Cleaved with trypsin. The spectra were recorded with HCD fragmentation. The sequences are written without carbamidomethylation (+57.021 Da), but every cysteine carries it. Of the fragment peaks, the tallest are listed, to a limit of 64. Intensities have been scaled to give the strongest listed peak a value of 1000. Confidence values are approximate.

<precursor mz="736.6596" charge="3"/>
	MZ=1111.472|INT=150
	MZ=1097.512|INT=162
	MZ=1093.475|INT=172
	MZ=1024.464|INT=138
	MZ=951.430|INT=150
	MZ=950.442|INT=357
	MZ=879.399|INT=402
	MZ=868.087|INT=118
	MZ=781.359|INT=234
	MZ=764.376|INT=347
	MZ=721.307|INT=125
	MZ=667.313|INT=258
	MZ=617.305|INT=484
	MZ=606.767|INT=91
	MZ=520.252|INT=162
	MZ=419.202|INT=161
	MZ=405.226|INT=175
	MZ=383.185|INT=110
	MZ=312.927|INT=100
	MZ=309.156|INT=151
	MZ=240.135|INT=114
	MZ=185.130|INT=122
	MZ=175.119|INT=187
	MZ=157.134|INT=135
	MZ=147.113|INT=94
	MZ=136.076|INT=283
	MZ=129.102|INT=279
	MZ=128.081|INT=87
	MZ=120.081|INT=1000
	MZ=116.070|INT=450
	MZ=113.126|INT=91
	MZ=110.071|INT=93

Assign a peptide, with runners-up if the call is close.
RDFTFNQDSFADFPDMVR, high

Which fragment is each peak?
y1 +R 175.119
y3 +MV 405.226
y5 +PD 617.305
y5 2+ 309.156
y6 +F 764.376
y7 +D 879.399
y8 +A 950.442
y9 +F 1097.512
b3 +RDF 419.202
b4 +T 520.252
b5 +F 667.313
b6 +N 781.359
b8 +QD 1024.464
b9 +S 1111.472
b9-H2O 1093.475
immonium F 120.081

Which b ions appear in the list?
b3, b4, b5, b6, b8 and b9.

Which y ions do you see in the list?
y1, y3, y5, y6, y7, y8 and y9.

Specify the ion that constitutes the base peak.
Peak m/z 120.081 -> immonium F: the immonium ion of phenylalanine.

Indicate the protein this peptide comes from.
Lysosomal alpha-glucosidase (Gaa, P70699, Mus musculus), residues 412 to 429.